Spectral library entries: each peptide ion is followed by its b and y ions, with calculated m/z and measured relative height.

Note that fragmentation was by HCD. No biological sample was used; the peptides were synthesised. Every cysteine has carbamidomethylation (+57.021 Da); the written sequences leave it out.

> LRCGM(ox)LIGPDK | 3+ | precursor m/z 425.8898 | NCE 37
416.214/1000 [y4] 634.280/463 [b5] 487.245/440 [b4] 147.113/435 [y1] 359.193/396 [y3] 529.298/223 [y5]
747.364/165 [b6] 262.140/134 [y2] 317.644/87 [b5 2+] 244.126/86 [b4 2+] 270.192/82 [b2] 430.223/70 [b3]
642.382/50 [y6]

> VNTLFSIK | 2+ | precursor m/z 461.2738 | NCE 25
708.429/1000 [y6] 822.472/643 [y7] 214.119/423 [b2] 494.297/388 [y4] 607.381/256 [y5] 347.229/136 [y3]
315.166/100 [b3] 147.113/80 [y1] 260.197/38 [y2] 411.740/15 [y7 2+] 354.718/12 [y6 2+] 428.250/9 [b4]
304.194/7 [y5 2+] 575.319/3 [b5]

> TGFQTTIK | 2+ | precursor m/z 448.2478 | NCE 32
794.441/1000 [y7] 737.419/881 [y6] 590.351/819 [y5] 159.076/696 [b2] 147.113/678 [y1] 462.292/626 [y4]
369.213/303 [y6 2+] 260.197/237 [y2] 361.245/216 [y3] 306.145/128 [b3]

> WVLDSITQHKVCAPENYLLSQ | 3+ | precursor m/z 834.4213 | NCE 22
234.108/1000 [y2] 1134.578/969 [b19 2+] 1078.036/678 [b18 2+] 147.076/407 [y1] 1021.494/336 [b17 2+] 1178.094/310 [b20 2+]
1108.554/227 [y19 2+] 347.193/226 [y3] 939.962/62 [b16 2+] 286.155/53 [b2] 1158.089/42 [y20 2+] 460.277/33 [y4]
714.382/32 [b6]

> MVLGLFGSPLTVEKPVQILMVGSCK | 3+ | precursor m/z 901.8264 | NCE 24
902.480/1000 [b9] 1095.587/318 [y20 2+] 1022.052/270 [y19 2+] 1180.639/173 [y22 2+] 901.499/170 [y16 2+] 1237.182/157 [y23 2+]
231.116/156 [b2] 950.026/116 [y17 2+] 401.222/73 [b4] 1152.129/63 [y21 2+] 993.542/57 [y18 2+] 514.306/56 [b5]
1231.654/42 [y11] 344.200/33 [b3] 661.374/32 [b6] 451.197/20 [y4] 805.428/15 [b8] 1359.749/15 [y12]

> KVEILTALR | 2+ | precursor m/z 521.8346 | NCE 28
815.499/1000 [y7] 914.567/520 [y8] 573.372/298 [y5] 686.456/264 [y6] 460.288/182 [y4] 228.171/143 [b2]
357.213/77 [b3] 470.297/75 [b4] 175.119/73 [y1] 583.381/53 [b5] 359.240/49 [y3] 868.550/22 [b8]
288.203/15 [y2] 684.429/13 [b6] 755.466/13 [b7] 457.787/9 [y8 2+]

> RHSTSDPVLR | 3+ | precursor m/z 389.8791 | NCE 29
484.324/1000 [y4] 242.666/321 [y4 2+] 387.271/250 [y3] 684.306/246 [b6] 294.167/220 [b2] 288.203/215 [y2]
342.657/175 [b6 2+] 175.119/168 [y1] 686.383/86 [y6] 381.199/73 [b3] 147.587/72 [b2 2+] 191.103/72 [b3 2+]
569.279/64 [b5] 599.351/59 [y5] 241.627/59 [b4 2+] 482.247/51 [b4] 285.143/26 [b5 2+] 787.431/7 [y7]